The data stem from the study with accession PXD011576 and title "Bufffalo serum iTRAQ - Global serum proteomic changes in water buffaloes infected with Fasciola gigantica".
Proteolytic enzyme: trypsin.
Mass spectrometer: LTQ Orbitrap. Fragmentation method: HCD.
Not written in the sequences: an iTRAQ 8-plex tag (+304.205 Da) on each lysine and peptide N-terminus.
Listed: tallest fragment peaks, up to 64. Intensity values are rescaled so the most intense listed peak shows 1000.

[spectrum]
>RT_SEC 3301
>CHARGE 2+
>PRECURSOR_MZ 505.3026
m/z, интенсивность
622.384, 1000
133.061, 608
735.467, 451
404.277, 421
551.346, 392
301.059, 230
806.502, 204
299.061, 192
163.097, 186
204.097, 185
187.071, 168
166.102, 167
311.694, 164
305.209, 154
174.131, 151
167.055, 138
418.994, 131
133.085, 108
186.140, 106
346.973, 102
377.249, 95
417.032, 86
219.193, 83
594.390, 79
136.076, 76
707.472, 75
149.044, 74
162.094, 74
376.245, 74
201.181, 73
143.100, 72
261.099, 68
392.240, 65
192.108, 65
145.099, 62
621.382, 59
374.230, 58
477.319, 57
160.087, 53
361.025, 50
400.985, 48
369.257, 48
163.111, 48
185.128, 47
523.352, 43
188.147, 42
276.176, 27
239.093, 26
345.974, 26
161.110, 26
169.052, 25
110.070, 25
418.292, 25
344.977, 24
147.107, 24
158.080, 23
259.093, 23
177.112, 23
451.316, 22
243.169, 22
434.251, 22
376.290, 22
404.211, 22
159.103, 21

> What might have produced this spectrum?
VFALAAN
Est. probability: 98%

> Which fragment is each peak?
622.38,b3
133.06,y1
735.47,b4
404.28,b1
551.35,b2
806.50,b5
204.10,y2
187.07,y2-17
305.21,tag ion
594.39,a3
707.47,a4
185.13,int. AL
523.35,a2
376.29,a1

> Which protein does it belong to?
Complement C3 (C3, Q2UVX4), residues 1084 to 1090 (not unique: other genes encoding it, 1).

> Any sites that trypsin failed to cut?
No missed cleavages.